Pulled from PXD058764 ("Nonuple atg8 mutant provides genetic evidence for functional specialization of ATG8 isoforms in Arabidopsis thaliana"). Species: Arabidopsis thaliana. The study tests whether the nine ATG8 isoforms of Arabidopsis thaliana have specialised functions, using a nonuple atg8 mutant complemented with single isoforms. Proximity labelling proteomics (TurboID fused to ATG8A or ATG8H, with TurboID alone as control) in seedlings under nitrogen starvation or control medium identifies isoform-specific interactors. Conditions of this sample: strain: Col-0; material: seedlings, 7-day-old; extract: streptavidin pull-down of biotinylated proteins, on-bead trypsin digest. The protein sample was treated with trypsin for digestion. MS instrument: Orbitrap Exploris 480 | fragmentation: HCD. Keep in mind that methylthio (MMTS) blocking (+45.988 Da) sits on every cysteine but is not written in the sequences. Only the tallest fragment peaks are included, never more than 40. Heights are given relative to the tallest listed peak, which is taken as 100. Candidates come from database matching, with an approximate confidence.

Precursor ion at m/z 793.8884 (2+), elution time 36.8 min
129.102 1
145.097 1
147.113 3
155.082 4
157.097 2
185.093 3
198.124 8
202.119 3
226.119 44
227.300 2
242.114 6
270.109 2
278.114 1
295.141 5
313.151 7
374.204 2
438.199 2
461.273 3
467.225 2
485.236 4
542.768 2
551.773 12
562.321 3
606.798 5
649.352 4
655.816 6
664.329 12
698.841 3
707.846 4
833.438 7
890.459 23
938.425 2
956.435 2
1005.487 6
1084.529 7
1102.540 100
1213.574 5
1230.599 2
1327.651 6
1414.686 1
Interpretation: ATSPQPDGPSSTGGSLK (prob. 0.99)
Molecular formula: C65H107N19O27
Monoisotopic mass: 1585.7584 Da
Intensity explained: 97%
Backbone bonds with an ion: 11 of 16
Neutral mass: 1585.762 Da
Order not fixed by the main ion series: A1-T2, P9-S10, G13-L16
Annotation:
m/z 1102.540: y12
m/z 226.119: internal PQ
m/z 890.459: y10
m/z 664.329: y14++
m/z 551.773: y12++
m/z 198.124: internal PQ-CO
m/z 1084.529: y12-H2O
m/z 833.438: y9
m/z 313.151: internal SPQ
m/z 1005.487: y11
m/z 1327.651: y14
m/z 655.816: y14-NH3++
m/z 242.114: b3-H2O
m/z 1213.574: y13-NH3
m/z 295.141: internal SPQ-H2O
m/z 606.798: y13-H2O++
m/z 155.082: b2-H2O
m/z 707.846: y15++
m/z 485.236: b5
m/z 649.352: y7
m/z 185.093: internal SP
m/z 461.273: y5
m/z 562.321: y6
m/z 698.841: y15-H2O++
m/z 147.113: y1
m/z 542.768: y12-H2O++
m/z 1230.599: y13
m/z 438.199: internal PQPD
m/z 467.225: b5-H2O
m/z 270.109: internal PDG
m/z 157.097: internal SP-CO
m/z 938.425: b10
m/z 1414.686: y15
m/z 145.097: a2
m/z 129.102: y1-H2O